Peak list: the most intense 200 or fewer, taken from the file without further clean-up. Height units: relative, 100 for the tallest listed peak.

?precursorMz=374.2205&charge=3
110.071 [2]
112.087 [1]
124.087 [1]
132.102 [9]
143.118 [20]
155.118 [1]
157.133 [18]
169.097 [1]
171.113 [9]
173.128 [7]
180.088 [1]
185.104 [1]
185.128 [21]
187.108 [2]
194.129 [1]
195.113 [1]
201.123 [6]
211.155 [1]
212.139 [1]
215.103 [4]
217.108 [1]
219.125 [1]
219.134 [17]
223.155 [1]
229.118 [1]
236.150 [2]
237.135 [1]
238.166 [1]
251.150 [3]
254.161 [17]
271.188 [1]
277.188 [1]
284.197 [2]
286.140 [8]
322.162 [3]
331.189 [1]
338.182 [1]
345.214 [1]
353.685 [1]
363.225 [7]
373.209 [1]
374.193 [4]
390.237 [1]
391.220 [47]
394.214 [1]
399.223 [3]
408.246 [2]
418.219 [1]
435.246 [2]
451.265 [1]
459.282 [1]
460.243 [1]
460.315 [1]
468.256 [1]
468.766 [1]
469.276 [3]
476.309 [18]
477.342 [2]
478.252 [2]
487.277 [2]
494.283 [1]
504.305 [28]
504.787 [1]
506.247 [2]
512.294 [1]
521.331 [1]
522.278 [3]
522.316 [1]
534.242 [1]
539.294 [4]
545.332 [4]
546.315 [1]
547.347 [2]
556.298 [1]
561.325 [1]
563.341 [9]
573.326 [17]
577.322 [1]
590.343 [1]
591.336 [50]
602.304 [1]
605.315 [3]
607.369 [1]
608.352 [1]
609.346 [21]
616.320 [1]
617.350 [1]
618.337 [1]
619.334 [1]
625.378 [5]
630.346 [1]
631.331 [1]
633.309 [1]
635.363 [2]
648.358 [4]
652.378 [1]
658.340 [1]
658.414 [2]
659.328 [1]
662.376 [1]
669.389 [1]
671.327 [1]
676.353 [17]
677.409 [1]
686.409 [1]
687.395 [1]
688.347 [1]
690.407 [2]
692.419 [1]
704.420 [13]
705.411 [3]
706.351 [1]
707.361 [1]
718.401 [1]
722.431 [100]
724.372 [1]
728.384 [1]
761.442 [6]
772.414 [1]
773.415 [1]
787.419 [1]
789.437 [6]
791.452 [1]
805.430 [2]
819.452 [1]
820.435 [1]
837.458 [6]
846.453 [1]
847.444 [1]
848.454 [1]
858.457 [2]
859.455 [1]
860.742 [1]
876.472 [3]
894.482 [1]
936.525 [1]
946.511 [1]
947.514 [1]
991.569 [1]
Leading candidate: IAVDPRHLSL [very high, 99%]
Mods: none
Intensity explained: 60%
Protein match: DNA-directed RNA polymerase I subunit RPA1 (POLR1A, O95602)
Residues: 1634-1643
Organism: Homo sapiens
Assigned peaks: 110.07 H immonium, 112.09 R-NH3 immonium, 132.10 y1, 157.13 a2, 185.13 b2, 201.12 y2-H2O, 219.13 y2, 284.20 b3, 286.14 internal AVD, 338.18 internal HLS, 391.22 internal PRH, 399.22 b4, 451.27 y4-H2O, 468.26 internal VDPR, 468.77 y8++, 469.28 y4, 494.28 internal RHLS, 504.31 internal PRHL, 506.25 internal DPRH, 591.34 internal PRHLS, 607.37 y5-H2O, 608.35 y5-NH3, 625.38 y5, 652.38 b6, 704.42 y6-H2O, 705.41 y6-NH3, 722.43 y6, 761.44 a7, 772.41 b7-NH3, 773.42 b7-NH3 13C, 789.44 b7, 819.45 y7-H2O, 820.44 y7-NH3, 837.46 y7, 936.53 y8

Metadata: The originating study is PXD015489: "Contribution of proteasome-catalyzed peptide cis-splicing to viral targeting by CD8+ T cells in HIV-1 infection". Derived from Homo sapiens. The sample: strain: CD4.221 HLA-C*03:03 transfectant; material: B cell line cells; treatment: HIV-1 NL4-3 infection; extract: HLA class I-bound peptides (W6/32 immunoprecipitation). No enzymatic digestion preceded the measurement of these peptides. The mass spectrometer used for acquisition was Orbitrap Fusion Lumos.